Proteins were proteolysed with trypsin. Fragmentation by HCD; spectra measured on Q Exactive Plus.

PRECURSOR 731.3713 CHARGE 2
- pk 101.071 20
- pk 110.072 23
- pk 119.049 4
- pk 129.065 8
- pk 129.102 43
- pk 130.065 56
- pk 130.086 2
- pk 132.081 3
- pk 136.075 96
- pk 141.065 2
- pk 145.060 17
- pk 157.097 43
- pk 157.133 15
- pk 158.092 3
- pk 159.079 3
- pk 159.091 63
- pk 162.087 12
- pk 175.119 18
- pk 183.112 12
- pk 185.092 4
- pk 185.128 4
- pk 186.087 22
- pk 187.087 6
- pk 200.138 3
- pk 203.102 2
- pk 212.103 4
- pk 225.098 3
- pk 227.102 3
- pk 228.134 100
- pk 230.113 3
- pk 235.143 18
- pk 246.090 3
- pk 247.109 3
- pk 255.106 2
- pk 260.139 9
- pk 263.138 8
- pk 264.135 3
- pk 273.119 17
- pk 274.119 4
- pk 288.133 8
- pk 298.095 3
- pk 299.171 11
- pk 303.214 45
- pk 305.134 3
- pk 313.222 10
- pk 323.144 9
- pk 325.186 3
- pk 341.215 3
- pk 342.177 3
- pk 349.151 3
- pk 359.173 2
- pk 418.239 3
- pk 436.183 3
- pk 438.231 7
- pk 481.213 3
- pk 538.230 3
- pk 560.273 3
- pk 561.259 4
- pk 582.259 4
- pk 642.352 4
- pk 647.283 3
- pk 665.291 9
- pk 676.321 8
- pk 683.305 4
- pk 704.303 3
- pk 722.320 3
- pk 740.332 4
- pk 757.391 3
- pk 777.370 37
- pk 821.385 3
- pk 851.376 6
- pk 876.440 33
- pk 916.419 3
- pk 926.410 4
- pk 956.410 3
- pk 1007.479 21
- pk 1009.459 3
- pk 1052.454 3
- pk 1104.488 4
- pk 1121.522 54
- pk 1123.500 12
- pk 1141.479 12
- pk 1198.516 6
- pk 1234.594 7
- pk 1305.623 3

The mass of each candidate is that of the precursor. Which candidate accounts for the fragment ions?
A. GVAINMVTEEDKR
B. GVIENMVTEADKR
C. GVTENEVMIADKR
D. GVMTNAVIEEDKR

Choice A (GVAINMVTEEDKR).

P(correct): 0.99
Assigned peaks: 129.102 a2; 157.097 b2; 157.133 int AI-CO; 158.092 y1-NH3; 175.119 y1; 185.128 int AI; 200.138 a3; 228.134 b3; 246.090 int NM; 299.171 int AIN; 303.214 y2; 313.222 a4; 341.215 b4; 359.173 int INM; 418.239 y3; 438.231 b5-NH3; 561.259 y9^2+; 676.321 y5; 777.370 y6; 876.440 y7; 1007.479 y8; 1104.488 y9-NH3; 1121.522 y9; 1234.594 y10; 1305.623 y11